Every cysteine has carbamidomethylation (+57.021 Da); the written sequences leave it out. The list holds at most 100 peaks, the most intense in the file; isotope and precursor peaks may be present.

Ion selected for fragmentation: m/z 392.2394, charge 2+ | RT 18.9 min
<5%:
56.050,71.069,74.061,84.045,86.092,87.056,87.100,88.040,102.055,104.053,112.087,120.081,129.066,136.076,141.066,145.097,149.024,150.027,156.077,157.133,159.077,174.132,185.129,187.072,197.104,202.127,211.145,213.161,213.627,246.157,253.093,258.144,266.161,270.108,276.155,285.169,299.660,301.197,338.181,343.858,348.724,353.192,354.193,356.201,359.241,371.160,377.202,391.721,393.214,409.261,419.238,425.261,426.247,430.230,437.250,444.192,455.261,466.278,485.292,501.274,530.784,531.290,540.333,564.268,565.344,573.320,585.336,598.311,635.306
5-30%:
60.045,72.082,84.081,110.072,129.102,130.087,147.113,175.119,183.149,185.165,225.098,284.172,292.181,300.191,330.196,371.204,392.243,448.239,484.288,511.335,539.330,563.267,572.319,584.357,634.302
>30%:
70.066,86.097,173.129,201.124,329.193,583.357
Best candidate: SLVISHK [confident]
Modified residues: none | Monoisotopic mass: 782.4650 Da | Explained intensity: 55% | Measured neutral mass: 782.464 Da | Residues whose order the peaks leave open: none
Labelled peaks:
m/z 173.129: a(2)
m/z 86.097: imm L/I
m/z 201.124: b(2)
m/z 583.357: y(5)
m/z 484.288: y(4)
m/z 72.082: imm V
m/z 110.072: imm H
m/z 371.204: y(3)
m/z 284.172: y(2)
m/z 147.113: y(1)
m/z 84.081: imm K-NH3
m/z 129.102: y(1)-H2O
m/z 185.165: LV-CO internal
m/z 225.098: SH internal
m/z 60.045: a(1)
m/z 292.181: y(5)++
m/z 392.243: p++
m/z 584.357: y(5) iso1
m/z 130.087: y(1)-NH3
m/z 300.191: b(3)
m/z 266.161: y(2)-H2O
m/z 174.132: a(2) iso1
m/z 353.192: y(3)-H2O
m/z 437.250: VISH internal
m/z 565.344: y(5)-H2O
m/z 466.278: y(4)-H2O
m/z 213.161: LV internal
m/z 485.292: y(4) iso1
m/z 348.724: y(6)++
m/z 338.181: ISH internal
m/z 87.100: imm L/I iso1
m/z 197.104: SH-CO internal
m/z 202.127: b(2) iso1

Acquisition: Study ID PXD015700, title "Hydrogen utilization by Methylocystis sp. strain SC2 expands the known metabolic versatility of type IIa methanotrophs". The origin of the sample is Methylocystis hydrogenophila. Sample details: strain: SC2; material: cells. Protein cleavage by trypsin. Instrument = Q Exactive.